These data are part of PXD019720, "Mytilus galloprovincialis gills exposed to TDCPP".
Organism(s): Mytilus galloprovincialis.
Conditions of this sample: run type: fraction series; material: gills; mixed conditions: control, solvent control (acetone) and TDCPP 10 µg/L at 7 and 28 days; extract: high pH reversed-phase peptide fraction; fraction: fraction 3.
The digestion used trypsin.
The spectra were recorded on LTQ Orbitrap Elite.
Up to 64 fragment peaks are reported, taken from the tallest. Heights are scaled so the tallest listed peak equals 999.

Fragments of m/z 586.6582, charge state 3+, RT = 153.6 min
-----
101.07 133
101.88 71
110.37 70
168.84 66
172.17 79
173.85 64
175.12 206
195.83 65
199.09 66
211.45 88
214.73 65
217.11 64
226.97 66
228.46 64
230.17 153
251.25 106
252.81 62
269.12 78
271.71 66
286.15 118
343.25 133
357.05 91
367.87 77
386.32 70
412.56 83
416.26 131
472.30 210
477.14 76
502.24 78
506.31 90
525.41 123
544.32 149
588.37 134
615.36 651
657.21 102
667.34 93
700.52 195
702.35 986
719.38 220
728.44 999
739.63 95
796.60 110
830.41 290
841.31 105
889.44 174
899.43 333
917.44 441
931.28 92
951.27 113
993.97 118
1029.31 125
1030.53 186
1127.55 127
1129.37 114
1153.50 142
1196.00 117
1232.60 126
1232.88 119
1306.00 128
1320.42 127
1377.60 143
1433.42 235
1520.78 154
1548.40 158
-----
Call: [TMT6plex]-LEDDQSLIAQLQR (prob. 0.99)
PTMs: a TMT 6/10/11-plex tag on the N-terminus
Molecular formula: C72[13C]4H129N20[15N]O26
Calculated mass: 1756.9522 Da
Share of listed intensity explained: 51%
Peak annotations: immonium Q (101.07), y1 (175.12), tag ion (230.17), y2-NH3 (286.15), b1 (343.25), y3 (416.26), b2 (472.30), y4 (544.32), y5 (615.36), b4 (702.35), y6 (728.44), b5 (830.41), a6 (889.44), b6-H2O (899.43), b6 (917.44), b7 (1030.53)